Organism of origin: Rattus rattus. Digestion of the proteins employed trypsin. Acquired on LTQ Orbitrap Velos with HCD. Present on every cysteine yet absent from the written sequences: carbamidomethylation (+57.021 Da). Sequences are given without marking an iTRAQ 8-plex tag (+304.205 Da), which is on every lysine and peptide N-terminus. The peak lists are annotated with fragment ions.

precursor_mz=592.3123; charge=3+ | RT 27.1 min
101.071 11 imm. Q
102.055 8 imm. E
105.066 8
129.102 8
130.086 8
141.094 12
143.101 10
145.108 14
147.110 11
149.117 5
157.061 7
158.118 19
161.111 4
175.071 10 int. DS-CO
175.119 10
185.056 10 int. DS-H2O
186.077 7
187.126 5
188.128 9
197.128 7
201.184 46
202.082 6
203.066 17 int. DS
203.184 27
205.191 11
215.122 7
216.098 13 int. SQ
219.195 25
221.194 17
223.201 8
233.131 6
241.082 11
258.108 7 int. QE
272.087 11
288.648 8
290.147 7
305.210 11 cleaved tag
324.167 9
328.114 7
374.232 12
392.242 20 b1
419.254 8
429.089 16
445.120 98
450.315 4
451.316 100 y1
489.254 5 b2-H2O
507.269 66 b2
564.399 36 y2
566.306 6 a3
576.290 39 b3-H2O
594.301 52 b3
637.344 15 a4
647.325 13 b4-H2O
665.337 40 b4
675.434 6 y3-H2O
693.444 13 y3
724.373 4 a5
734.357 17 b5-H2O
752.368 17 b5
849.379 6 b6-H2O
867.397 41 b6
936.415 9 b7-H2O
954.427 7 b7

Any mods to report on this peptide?
No, nothing to report.

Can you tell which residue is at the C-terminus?
K, that is, lysine.

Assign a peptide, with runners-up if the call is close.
{"SDSASDSQEIK": "99%"}

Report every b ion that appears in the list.
b1, b2, b3, b4, b5, b6 and b7.

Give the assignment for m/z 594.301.
m/z 594.301 = b3; the first 3 residues (SDS), charge 1+.

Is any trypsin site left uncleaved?
No, none.

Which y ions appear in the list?
y1, y2 and y3.